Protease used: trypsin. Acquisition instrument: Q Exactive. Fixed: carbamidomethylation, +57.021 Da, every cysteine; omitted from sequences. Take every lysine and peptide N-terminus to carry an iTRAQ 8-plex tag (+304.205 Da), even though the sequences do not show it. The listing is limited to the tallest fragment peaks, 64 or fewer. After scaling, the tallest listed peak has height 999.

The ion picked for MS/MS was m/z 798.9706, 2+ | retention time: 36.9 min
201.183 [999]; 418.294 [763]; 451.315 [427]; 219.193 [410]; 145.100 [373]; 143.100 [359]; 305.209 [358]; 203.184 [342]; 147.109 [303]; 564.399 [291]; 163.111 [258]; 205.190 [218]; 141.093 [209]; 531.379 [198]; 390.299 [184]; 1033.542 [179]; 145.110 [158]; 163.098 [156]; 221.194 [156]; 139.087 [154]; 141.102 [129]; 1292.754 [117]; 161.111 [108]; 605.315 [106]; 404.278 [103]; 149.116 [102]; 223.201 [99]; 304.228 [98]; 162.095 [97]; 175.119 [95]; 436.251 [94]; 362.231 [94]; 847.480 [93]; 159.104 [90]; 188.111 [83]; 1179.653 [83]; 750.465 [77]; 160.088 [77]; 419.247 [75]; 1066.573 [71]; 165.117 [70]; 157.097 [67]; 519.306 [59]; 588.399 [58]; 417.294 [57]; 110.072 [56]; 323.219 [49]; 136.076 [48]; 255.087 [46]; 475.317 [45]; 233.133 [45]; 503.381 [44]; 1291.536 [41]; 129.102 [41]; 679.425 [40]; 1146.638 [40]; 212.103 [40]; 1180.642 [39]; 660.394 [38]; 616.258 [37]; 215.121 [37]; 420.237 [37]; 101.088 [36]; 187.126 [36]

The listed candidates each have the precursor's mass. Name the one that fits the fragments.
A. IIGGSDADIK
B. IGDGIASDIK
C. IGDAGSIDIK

The answer is A. Totals of matched b and y ions: 12 for A, 9 for B and 8 for C.

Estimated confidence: high, 99%
Peak labels:
* 451.315 = y1
* 564.399 = y2
* 679.425 = y3
* 750.465 = y4
* 1066.573 = y8
* 1179.653 = y9
* 418.294 = b1
* 531.379 = b2
* 588.399 = b3
* 847.480 = b6
* 1033.542 = b8
* 1146.638 = b9
* 390.299 = a1
* 503.381 = a2
* 305.209 = intact tag